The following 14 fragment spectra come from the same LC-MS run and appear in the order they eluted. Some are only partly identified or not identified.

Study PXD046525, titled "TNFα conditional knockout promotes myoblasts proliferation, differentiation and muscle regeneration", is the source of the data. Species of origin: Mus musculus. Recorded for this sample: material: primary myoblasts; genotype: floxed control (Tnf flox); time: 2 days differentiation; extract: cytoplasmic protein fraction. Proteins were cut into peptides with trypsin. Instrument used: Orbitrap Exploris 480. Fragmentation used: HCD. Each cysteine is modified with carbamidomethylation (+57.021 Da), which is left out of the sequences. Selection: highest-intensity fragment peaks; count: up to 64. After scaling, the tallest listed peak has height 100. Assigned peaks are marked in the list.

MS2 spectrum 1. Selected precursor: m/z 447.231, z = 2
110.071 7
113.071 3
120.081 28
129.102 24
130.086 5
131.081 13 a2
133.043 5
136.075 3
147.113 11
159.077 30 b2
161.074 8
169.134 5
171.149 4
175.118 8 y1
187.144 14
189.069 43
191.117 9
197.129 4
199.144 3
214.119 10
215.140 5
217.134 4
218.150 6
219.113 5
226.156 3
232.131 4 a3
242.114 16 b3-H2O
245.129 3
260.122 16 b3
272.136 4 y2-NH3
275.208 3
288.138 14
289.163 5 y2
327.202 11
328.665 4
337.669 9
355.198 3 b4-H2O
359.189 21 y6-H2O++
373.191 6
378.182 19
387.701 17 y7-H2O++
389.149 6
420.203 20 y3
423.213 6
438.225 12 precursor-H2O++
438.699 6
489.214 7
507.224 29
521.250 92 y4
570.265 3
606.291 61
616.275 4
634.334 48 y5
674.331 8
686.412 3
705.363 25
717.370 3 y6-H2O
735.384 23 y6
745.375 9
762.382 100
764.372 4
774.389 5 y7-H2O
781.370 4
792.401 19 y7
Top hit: TGTLTMNR
Reliability: very high
Mods: none
Calculated monoisotopic mass: 892.4437 Da
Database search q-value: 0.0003
Probable co-eluting peptide: MGVVECAK [z=2] - y1 147.113, b2 189.069, y2 218.150, b3 288.138, y3 378.182, y4 507.224, y5 606.291, y6 705.363, y7 762.382

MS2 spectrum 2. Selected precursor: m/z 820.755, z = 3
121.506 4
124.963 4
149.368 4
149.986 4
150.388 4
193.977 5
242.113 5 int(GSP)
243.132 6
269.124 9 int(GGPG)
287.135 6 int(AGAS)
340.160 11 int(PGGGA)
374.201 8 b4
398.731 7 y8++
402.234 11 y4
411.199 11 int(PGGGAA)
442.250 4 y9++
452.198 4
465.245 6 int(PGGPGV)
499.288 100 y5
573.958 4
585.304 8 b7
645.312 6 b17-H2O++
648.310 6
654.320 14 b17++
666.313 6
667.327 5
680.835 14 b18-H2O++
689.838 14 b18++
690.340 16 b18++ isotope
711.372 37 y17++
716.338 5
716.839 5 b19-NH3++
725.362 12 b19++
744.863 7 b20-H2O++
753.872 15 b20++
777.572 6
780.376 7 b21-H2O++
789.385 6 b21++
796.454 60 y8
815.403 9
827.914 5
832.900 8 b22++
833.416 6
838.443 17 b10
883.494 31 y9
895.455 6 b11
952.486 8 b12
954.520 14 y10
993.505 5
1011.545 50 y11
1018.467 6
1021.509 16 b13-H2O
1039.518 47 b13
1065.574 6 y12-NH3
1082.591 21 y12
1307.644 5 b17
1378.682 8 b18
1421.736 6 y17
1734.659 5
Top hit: KTGSPGGPGVGGSPGGGAAGASPSLPPSAK
Reliability: high
Mods: none
Calculated monoisotopic mass: 2459.2405 Da
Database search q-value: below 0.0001
Species: Mus musculus

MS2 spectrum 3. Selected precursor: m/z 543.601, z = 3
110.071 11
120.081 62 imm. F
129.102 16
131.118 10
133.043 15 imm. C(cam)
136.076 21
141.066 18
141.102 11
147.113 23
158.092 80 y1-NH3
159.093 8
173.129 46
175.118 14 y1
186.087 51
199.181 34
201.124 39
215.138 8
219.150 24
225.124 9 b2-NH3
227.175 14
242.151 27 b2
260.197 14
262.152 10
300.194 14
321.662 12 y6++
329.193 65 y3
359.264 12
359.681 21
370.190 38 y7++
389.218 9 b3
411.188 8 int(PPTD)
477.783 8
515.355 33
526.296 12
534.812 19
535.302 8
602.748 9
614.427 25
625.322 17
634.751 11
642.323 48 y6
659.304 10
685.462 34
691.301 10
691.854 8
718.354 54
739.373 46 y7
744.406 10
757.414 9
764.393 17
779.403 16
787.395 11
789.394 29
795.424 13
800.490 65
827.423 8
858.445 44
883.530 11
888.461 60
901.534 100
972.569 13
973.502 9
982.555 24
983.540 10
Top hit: IQFVGACNPPTDPGR
Reliability: high
Mods: only the fixed ones
Calculated monoisotopic mass: 1627.7777 Da
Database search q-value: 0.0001
Species: Mus musculus
Probable co-eluting peptide: NATDAVGVVLK [z=2] - y1 147.113, b2 186.087, y2 260.197, y3 359.264, y5 515.355, y6 614.427, y7 685.462, y8 800.490, b9 827.423, y9 901.534, y10 972.569

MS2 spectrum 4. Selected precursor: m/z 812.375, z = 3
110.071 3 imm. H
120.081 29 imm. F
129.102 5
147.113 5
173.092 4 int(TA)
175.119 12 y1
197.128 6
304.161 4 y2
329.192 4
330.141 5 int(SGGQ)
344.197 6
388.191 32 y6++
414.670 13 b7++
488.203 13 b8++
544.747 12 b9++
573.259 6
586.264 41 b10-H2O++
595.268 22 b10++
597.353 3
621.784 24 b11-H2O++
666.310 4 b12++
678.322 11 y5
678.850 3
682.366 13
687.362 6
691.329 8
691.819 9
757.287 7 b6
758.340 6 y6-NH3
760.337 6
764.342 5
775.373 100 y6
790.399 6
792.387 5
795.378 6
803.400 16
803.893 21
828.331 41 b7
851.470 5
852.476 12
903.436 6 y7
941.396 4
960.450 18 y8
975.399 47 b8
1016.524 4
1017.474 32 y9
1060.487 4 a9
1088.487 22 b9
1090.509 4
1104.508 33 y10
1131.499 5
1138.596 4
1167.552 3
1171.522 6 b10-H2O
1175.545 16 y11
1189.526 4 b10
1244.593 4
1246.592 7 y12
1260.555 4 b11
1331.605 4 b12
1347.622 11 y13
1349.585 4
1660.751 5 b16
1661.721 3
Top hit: [Acetyl]-M[Oxidation]NHTSQAFITAASGGQPPNYER
Reliability: very high
Mods: acetylation on the N-terminus and oxidation on M1
Calculated monoisotopic mass: 2434.0972 Da
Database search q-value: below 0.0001
Species: Mus musculus

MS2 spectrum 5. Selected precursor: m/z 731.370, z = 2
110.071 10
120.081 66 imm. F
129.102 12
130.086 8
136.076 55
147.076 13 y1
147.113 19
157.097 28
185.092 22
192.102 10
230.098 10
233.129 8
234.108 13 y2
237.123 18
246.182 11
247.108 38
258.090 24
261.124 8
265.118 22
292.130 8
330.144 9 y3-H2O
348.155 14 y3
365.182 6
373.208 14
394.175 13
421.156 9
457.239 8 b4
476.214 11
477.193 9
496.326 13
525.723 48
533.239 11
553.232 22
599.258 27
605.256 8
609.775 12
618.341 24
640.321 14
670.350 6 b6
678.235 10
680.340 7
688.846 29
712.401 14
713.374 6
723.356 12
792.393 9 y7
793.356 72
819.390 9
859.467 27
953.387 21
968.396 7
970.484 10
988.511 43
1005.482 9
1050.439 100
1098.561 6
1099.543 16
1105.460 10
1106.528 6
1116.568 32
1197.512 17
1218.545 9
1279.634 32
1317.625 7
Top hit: VTQQVNPIFSNSQ
Reliability: high
Mods: none
Calculated monoisotopic mass: 1460.7260 Da
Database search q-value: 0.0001
Species: Mus musculus
Probable co-eluting peptide: SPYQEFTDHLVK [z=2] - y1 147.113, b2 185.092, y2 246.182, b4 476.214, y4 496.326, b5 605.256, y6 712.401, y7 859.467, b8 968.396, y8 988.511, b9 1105.460, y9 1116.568, b10 1218.545, y10 1279.634

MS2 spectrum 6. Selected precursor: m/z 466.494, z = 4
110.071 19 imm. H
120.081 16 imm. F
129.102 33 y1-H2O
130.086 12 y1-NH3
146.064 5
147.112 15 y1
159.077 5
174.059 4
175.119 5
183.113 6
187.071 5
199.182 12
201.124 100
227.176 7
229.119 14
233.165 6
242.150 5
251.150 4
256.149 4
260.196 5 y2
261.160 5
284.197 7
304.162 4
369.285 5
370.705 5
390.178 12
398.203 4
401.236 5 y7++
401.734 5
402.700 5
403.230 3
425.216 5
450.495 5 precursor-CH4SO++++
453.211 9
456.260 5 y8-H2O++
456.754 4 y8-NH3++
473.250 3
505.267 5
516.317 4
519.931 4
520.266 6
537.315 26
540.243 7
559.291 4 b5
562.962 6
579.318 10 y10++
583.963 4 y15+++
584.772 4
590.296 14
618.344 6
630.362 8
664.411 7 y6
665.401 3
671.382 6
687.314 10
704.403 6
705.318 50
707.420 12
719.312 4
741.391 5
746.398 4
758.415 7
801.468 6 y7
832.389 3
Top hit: LKGEMM[Oxidation]DLQHGSLFLK
Reliability: moderate
Other possibilities: LKGEM[Oxidation]MDLQHGSLFLK (very low)
The fragments leave the site open.
Species: Mus musculus

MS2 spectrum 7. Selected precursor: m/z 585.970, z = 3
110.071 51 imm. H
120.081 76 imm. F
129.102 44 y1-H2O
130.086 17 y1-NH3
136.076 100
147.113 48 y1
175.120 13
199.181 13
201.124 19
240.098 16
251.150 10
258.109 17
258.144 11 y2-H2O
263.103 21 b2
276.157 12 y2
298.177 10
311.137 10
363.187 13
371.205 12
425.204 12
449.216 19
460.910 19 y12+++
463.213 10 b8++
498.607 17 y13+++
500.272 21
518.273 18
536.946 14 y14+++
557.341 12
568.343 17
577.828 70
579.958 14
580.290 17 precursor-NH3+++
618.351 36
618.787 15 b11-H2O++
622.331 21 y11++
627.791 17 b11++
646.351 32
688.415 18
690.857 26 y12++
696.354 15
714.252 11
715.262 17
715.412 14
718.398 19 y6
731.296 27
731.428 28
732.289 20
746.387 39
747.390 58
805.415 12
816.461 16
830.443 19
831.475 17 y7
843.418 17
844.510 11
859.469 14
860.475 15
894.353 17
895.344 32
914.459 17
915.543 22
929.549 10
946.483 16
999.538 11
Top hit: FDLHTSSHLDTLLEK
Reliability: very high
Mods: none
Calculated monoisotopic mass: 1754.8839 Da
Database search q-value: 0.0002
Species: Mus musculus
Probable co-eluting peptide: KDDEENYLDLFSHK [z=3] - y3 371.205, y4 518.273, y6 746.387, y7 859.469, b7 894.353

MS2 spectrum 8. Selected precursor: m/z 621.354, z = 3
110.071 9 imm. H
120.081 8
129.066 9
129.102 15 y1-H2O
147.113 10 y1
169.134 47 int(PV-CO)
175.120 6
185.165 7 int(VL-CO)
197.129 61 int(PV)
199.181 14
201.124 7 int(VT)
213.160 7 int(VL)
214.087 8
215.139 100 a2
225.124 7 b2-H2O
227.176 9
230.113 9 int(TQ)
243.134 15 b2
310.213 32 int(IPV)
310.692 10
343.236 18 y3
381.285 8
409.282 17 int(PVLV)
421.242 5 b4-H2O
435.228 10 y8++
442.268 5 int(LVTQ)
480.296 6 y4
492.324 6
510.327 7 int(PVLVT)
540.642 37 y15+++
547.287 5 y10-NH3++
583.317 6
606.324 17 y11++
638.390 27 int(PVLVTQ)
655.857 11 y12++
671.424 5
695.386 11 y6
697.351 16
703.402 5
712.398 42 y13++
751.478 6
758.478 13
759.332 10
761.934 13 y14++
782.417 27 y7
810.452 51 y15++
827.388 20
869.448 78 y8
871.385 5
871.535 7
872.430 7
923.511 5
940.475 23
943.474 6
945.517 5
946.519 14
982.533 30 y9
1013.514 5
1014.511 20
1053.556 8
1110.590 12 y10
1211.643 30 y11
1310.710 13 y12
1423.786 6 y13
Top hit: EIPVLVTQISSTNHPVK
Reliability: very high
Mods: none
Calculated monoisotopic mass: 1861.0309 Da
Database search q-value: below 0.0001
Species: Mus musculus
Probable co-eluting peptide: DLKPENILLDEEGHIK [z=3] - y5 583.317, b6 697.351, y7 827.388, y8 940.475, y9 1053.556

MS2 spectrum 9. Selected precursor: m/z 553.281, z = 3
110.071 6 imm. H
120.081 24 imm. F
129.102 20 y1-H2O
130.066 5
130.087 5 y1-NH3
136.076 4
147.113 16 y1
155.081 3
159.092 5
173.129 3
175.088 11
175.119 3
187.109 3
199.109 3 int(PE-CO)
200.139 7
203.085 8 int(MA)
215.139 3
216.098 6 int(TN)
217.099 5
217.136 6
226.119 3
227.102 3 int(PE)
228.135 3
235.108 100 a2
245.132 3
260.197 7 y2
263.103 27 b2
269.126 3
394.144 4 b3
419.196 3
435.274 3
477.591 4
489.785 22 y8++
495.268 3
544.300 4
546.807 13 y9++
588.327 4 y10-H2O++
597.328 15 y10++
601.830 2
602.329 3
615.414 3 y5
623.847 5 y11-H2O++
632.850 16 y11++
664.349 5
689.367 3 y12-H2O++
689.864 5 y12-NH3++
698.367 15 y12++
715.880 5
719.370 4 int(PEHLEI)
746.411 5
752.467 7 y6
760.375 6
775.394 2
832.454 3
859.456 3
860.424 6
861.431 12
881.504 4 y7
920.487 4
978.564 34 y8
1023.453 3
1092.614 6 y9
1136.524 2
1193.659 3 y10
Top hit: DFMATNPEHLEILK
Reliability: very high
Mods: none
Calculated monoisotopic mass: 1656.8181 Da
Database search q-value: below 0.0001
Species: Mus musculus

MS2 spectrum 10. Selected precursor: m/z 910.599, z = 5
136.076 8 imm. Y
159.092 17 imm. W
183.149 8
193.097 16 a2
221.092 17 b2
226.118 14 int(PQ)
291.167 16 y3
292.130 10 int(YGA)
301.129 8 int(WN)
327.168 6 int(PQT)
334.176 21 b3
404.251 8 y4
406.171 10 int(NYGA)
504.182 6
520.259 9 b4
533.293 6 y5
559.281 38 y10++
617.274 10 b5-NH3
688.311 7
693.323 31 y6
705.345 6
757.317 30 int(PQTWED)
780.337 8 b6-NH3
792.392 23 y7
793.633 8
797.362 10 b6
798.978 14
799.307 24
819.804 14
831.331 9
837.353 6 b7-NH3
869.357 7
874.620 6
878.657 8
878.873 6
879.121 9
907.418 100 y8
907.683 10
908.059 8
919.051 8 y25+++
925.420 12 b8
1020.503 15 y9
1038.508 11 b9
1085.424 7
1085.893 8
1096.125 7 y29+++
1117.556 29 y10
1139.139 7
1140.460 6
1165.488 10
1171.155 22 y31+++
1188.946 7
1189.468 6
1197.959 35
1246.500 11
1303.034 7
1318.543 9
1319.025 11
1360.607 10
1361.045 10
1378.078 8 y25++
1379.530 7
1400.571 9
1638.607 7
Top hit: GYIWNYGAIPQTWEDPGHSDKHTGCCGDNDPIDVCEIGSK
Reliability: high
Mods: only the fixed ones
Calculated monoisotopic mass: 4547.9481 Da
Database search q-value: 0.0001
Species: Mus musculus

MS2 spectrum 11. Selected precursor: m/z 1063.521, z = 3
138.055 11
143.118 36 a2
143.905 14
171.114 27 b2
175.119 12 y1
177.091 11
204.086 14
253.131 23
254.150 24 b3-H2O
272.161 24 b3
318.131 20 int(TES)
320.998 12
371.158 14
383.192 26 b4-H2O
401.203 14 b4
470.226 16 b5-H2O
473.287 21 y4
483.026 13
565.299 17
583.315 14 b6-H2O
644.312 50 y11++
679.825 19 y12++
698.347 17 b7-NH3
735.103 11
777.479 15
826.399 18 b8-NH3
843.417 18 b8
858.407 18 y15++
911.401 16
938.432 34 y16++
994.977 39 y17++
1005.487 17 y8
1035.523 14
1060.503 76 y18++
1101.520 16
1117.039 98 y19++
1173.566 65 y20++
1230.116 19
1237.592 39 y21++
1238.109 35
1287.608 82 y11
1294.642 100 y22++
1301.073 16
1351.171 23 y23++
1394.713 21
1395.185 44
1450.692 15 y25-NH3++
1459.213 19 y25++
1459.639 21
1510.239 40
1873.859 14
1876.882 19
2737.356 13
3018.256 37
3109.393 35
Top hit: AVTESINQLIMLCTQQAPGQKECDNALR
Reliability: very high
Mods: only the fixed ones
Calculated monoisotopic mass: 3187.5424 Da
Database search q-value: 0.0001
Species: Mus musculus

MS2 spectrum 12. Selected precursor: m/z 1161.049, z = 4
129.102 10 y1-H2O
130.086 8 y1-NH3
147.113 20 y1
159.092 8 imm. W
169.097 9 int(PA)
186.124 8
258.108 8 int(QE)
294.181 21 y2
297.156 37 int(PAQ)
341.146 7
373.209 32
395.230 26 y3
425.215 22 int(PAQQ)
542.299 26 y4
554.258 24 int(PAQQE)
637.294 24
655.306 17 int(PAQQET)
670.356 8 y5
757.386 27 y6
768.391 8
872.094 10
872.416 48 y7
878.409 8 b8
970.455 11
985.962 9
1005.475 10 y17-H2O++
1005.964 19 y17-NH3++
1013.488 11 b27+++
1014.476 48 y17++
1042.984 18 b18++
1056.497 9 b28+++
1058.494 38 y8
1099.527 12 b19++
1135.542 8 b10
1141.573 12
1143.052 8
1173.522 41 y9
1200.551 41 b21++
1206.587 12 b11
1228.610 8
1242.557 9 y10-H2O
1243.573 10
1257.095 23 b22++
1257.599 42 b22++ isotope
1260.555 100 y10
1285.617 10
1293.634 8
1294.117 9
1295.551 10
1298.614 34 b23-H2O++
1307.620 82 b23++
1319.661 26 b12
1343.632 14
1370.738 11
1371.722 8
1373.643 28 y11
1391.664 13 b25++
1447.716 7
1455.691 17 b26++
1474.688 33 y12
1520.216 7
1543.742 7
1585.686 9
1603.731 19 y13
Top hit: GLATFCLDKEALKDEYDDLSDLTPAQQETLSDWDSQFTFK
Reliability: very high
Mods: only the fixed ones
Calculated monoisotopic mass: 4640.1429 Da
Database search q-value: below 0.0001
Species: Mus musculus

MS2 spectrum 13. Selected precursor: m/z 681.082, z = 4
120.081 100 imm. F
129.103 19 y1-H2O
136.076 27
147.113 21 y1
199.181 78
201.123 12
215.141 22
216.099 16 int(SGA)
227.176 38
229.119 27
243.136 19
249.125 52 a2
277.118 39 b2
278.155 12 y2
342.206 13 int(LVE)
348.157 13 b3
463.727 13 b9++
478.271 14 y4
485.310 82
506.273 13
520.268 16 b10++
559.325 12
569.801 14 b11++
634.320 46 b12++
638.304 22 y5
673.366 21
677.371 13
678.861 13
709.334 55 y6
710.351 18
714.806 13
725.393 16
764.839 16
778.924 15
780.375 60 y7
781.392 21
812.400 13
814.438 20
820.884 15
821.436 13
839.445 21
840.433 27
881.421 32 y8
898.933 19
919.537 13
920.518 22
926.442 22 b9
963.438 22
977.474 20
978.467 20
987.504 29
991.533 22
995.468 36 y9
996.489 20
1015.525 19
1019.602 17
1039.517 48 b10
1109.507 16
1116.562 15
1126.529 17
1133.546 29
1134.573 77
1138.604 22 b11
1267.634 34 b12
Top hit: FEALAAHDALVELSGAMNTAACSLMK
Reliability: very high
Mods: only the fixed ones
Calculated monoisotopic mass: 2720.2972 Da
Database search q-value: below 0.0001
Species: Mus musculus

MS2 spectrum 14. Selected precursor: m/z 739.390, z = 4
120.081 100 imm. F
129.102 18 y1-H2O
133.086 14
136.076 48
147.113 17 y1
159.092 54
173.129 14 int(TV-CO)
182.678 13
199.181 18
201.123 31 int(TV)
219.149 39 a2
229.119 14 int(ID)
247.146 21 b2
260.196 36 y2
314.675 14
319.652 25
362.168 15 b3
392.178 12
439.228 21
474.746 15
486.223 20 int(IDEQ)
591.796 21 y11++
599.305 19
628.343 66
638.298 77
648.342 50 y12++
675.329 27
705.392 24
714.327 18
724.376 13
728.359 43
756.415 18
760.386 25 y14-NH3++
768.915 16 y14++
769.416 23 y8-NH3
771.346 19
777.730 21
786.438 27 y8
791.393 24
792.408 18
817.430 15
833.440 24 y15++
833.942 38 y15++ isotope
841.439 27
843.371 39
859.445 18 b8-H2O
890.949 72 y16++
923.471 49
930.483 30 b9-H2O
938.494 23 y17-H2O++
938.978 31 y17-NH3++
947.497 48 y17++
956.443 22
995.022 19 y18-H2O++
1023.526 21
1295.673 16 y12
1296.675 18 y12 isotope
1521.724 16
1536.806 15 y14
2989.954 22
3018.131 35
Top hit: VFDMLTVAALIDEQILCVHGGLSPDIK
Reliability: high
Mods: only the fixed ones
Calculated monoisotopic mass: 2953.5293 Da
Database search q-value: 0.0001
Species: Mus musculus